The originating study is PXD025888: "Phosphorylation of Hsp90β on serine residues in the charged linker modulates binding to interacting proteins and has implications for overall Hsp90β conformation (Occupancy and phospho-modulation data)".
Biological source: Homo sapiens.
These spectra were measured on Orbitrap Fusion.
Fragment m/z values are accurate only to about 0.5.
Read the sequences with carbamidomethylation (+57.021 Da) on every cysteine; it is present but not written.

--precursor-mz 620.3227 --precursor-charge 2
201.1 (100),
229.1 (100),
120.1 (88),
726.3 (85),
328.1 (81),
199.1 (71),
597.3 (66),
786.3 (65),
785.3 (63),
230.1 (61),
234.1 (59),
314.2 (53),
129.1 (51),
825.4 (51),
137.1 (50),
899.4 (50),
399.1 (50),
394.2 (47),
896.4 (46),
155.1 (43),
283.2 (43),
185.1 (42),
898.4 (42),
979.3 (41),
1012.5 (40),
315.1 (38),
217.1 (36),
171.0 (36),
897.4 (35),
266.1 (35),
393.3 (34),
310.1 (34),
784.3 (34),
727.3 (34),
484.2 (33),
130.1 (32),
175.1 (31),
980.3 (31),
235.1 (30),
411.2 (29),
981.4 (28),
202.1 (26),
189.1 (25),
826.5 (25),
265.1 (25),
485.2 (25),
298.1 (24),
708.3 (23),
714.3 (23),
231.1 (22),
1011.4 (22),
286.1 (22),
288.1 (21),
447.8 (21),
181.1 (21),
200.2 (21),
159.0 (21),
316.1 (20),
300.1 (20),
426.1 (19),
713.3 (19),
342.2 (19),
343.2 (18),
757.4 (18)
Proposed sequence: DIVRLES(ph)SIK, probability 80% or DIVRLESS(ph)IK, probability 15%
The peaks do not settle the modification site.
Protein's organism: Homo sapiens | Precursor neutral mass: 1238.631 Da
Fragment ions, taking the likeliest candidate: 1011.4 [y(8)] | 229.1 [b(2)] | 328.1 [b(3)] | 484.2 [b(4)] | 597.3 [b(5)] | 726.3 [b(6)] | 129.1 [y(1)-18] | 310.1 [b(3)-18] | 708.3 [b(6)-18] | 201.1 [a(2)] | 300.1 [a(3)] | 727.3 [b(6) 13C]